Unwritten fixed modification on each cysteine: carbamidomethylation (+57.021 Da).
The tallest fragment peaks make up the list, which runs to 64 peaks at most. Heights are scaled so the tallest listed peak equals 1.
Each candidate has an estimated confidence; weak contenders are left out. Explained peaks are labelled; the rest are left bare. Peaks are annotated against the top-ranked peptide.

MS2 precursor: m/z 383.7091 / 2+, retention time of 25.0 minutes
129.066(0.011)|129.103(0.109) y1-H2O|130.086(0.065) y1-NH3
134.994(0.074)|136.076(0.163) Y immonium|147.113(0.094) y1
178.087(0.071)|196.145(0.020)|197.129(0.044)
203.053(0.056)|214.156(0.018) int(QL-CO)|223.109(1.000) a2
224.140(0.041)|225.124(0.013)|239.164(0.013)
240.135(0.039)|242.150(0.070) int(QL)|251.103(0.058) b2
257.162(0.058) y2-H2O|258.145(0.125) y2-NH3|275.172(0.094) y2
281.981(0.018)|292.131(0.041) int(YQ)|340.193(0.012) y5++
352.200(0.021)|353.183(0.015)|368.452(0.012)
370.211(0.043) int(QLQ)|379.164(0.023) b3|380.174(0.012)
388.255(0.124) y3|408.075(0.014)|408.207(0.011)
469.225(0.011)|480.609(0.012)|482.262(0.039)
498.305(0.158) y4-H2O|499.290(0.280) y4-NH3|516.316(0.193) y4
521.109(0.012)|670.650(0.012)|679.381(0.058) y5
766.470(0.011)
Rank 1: SYQLQK - secure
Mods: none; Chemical formula: C34H55N9O11; Monoisotopic mass: 765.4021 Da; Protein match: Sorting nexin-27 (SNX27, Q96L92); Residues: 399-404; Precursor neutral mass: 765.404 Da; Order taken from the database: none

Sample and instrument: The origin of the sample is Homo sapiens. Cleavage enzyme: trypsin. Precursor fragmentation: HCD.